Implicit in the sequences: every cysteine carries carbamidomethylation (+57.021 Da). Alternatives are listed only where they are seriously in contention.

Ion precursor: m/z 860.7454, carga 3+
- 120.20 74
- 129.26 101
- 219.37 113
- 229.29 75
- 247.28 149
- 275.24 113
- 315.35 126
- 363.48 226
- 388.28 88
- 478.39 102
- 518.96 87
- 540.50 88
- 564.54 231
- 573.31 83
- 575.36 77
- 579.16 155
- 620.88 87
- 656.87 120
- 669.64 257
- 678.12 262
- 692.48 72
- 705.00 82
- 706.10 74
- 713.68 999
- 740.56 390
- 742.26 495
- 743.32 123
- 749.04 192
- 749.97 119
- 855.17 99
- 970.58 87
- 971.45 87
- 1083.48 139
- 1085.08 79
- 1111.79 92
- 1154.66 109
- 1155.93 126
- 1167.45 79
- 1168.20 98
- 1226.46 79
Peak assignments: y3 +MGR = 363.48, y4 +D = 478.39, y6 +YT = 742.26, y8 +DI = 970.58, y9 +I = 1083.48, y10 +A = 1154.66, y22(2+) = 1226.46, b3 +KAD = 315.35, b5 +PQ = 540.50, b7 +EA = 740.56, b10(2+) +INC = 564.54, b11(2+) +L = 620.88, b12(2+) +N = 678.12, b13(2+) +A = 713.68, b14(2+) +A = 749.04, b6 or b12-NH3(2+) = 669.64, y6 iso1 = 743.32
Sequences that fit:
  KADPQEAINCLNAAIDIYTDMGR as its M+1 isotope (60%)
  KADPQEAINCLN[+0.9840]AAIDIYTDMGR (15%)
  KADPQEAIN[+0.9840]CLNAAIDIYTDMGR (10%)
  other (15%)
Species: Homo sapiens; Neutral mass: 2579.214 Da (M+1 peak)

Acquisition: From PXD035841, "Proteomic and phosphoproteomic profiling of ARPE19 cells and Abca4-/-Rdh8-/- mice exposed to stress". The study covers Homo sapiens and Mus musculus. Conditions of this sample: genotype: Abca4-/-Rdh8-/- double knockout; material: retina. Protease: trypsin. The instrument in this experiment was Orbitrap Fusion Lumos; ions were fragmented by HCD. MS2 resolution: low (0.5 m/z tolerance).